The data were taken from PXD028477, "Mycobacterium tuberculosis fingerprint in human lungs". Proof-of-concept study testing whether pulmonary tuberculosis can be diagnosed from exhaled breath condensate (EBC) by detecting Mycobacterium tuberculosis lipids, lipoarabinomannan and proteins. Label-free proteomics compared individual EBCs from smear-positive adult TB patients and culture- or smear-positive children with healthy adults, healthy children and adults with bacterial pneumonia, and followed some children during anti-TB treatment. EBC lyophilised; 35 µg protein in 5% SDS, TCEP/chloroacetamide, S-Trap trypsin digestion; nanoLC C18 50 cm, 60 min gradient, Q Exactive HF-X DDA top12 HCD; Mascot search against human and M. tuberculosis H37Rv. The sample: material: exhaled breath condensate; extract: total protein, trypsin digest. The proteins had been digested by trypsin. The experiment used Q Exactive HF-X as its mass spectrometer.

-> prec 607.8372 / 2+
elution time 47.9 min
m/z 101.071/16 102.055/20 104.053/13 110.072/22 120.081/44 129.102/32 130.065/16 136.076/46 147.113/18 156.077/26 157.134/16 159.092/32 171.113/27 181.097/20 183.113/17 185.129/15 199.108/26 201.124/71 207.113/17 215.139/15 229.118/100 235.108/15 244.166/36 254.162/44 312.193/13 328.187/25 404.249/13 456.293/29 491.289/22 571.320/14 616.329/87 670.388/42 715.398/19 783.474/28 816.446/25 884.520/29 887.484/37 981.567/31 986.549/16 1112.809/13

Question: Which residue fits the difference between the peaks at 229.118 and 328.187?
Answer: Taking the difference yields 99.069, in agreement with valine (V), residue mass 99.068.

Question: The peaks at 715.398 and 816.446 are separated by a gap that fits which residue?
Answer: Peak-to-peak difference 101.048; matches threonine (T), residue mass 101.048.

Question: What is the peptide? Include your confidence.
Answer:
1. DLVATVPDLSGK, probability 99%

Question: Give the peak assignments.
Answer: 229.118 -> b2, 616.329 -> y6, 201.124 -> a2, 887.484 -> y9, 129.102 -> y1-H2O, 328.187 -> b3, 816.446 -> y8, 715.398 -> y7, 147.113 -> y1, 986.549 -> y10, 404.249 -> y4

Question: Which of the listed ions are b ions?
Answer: b2 and b3.

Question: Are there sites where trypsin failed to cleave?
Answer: No.